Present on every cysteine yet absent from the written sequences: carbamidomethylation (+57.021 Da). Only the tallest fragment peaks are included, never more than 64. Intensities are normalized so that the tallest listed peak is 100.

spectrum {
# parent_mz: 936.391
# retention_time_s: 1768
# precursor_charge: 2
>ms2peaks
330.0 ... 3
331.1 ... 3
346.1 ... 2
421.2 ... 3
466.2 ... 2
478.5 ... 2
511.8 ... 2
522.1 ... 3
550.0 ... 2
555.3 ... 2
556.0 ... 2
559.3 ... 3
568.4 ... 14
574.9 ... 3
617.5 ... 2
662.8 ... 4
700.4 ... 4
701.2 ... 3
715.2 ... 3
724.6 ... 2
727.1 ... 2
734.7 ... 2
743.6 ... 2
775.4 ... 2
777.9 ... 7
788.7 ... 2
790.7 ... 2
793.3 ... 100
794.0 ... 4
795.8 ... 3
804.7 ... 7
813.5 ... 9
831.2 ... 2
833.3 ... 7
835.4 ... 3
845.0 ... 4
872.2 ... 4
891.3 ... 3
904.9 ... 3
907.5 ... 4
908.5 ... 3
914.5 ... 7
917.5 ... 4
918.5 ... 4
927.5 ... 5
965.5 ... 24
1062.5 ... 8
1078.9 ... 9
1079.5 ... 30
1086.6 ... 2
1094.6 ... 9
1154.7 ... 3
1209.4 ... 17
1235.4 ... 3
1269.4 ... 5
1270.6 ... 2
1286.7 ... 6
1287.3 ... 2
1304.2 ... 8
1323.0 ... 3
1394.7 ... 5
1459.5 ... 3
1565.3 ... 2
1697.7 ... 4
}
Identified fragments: [(421.2, "y3"), (568.4, "y4"), (793.3, "y7"), (965.5, "y9"), (1094.6, "y10"), (1209.4, "y11"), (1394.7, "y13"), (777.9, "y14^2+"), (813.5, "y15^2+"), (907.5, "b8"), (1079.5, "b10"), (1697.7, "b16"), (775.4, "y7-H2O"), (891.3, "y8-NH3"), (1287.3, "b13-NH3"), (927.5, "precursor-H2O^2+")]
Likeliest peptide: FVACNADEGDPGAFMDR, 99%
Chemical formula: C78H114N22O28S2 | Backbone bonds with an ion: 10 of 16 | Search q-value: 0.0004

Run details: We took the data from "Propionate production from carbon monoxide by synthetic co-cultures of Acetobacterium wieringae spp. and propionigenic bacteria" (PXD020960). The study covers Acetobacterium wieringae and Anaerotignum neopropionicum DSM 3847. The sample: strain: Acetobacterium wieringae strain JM + Anaerotignum neopropionicum DSM 3847; material: cell pellet; treatment: carbon monoxide with 20 mM acetate; medium: basal medium with 1 mM formate, 0.1 g/L yeast extract, 20 mM acetate, CO/N2/CO2 (50:30:20) headspace; time: day 15; extract: SDS lysate, in-gel trypsin digest; fraction: gel slice 1. Cleaved with trypsin. The instrument in this experiment was LTQ Orbitrap; ions were fragmented by CID. MS2 resolution: low (0.5 m/z tolerance).